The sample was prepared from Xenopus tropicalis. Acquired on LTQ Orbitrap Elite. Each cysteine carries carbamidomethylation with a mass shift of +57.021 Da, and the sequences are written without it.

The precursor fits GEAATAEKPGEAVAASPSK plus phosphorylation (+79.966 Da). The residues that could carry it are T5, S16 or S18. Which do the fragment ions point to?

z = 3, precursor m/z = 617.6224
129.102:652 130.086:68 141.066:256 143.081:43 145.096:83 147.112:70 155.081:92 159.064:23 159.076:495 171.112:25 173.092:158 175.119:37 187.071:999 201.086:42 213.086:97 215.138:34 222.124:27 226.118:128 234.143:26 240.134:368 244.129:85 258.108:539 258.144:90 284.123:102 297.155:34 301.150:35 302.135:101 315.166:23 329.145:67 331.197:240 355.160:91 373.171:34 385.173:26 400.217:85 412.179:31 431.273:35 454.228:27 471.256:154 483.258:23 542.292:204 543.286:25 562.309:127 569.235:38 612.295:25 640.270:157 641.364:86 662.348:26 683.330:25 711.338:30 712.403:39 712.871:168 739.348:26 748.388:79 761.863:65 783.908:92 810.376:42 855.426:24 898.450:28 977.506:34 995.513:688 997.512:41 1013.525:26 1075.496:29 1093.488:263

The modification is placed on S16, which gives GEAATAEKPGEAVAAS[Phospho]PSK. What is seen for y2 at 234.143 and y3 at 331.197 fits S16 and does not fit S18. The observation of y6 at 640.270, y8 at 810.376 and y11 at 1093.488 is consistent with S16 and inconsistent with T5.

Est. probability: 99%
What each peak is: y1 147.112, y2 234.143, y3 331.197, y5 569.235, y6 640.270, y7 739.348, y8 810.376, y11 1093.488, y14++ 711.338, y15++ 761.863, b2 187.071, b3 258.108, b4 329.145, b9 855.426, y1-H2O 129.102, y1-NH3 130.086, y4-H3PO4 400.217, y5-H3PO4 471.256, y6-H3PO4 542.292, y7-H3PO4 641.364, y8-H3PO4 712.403, y10-H3PO4 898.450, y11-H3PO4 995.513, y11-H2O 1075.496, y12-H3PO4++ 562.309, y14-H3PO4++ 662.348, y15-H3PO4++ 712.871, y16-H3PO4++ 748.388, y17-H3PO4++ 783.908, b5-H2O 412.179, a2 159.076, a4 301.150, internal AA 143.081, internal AT-CO 145.096, internal PG 155.081, internal AV 171.112, internal AT 173.092, internal EA 201.086, internal AAT-H2O 226.118, internal EK-H2O 240.134, internal AAT 244.129, internal EK 258.144, internal PGE 284.123, internal TAE 302.135, internal AATA 315.166, internal PGEA 355.160, internal EAAT 373.171, internal PGEAV 454.228, y6-H3PO4 isotope 543.286